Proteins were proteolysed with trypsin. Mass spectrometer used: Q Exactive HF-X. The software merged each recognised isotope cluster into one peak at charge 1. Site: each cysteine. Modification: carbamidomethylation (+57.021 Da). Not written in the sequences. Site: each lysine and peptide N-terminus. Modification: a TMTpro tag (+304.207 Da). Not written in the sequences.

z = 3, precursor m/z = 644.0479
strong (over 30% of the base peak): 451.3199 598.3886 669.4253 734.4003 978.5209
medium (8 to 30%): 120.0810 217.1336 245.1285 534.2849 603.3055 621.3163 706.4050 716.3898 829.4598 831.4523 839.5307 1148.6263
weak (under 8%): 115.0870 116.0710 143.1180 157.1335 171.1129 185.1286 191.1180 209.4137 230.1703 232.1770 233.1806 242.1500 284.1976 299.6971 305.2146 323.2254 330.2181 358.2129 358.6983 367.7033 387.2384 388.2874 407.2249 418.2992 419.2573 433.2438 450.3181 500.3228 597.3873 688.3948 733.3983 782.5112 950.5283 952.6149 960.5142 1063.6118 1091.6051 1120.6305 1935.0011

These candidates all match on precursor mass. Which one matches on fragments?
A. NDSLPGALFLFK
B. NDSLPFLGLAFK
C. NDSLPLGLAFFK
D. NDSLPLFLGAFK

B
Matched b and y fragment ions: 8 for A, 15 for B, 8 for C and 11 for D.

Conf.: 0.99
Matched peaks: 120.0810 is immonium F; 143.1180 is int LG-CO; 157.1335 is int LA-CO; 171.1129 is int LG; 185.1286 is int LA; 217.1336 is int PF-CO; 242.1500 is int GLA; 245.1285 is int PF; 284.1976 is int LGL; 299.6971 is y_2++; 305.2146 is intact tag; 358.2129 is int LPF; 419.2573 is b_1+; 451.3199 is y_1+; 534.2849 is b_2+; 598.3886 is y_2+; 603.3055 is b_3-H2O+; 621.3163 is b_3+; 669.4253 is y_3+; 706.4050 is a_4+; 716.3898 is b_4-H2O+; 734.4003 is b_4+; 782.5112 is y_4+; 831.4523 is b_5+; 839.5307 is y_5+; 950.5283 is a_6+; 952.6149 is y_6+; 960.5142 is b_6-H2O+; 978.5209 is b_6+; 1063.6118 is a_7+; 1091.6051 is b_7+; 1120.6305 is a_8+; 1148.6263 is b_8+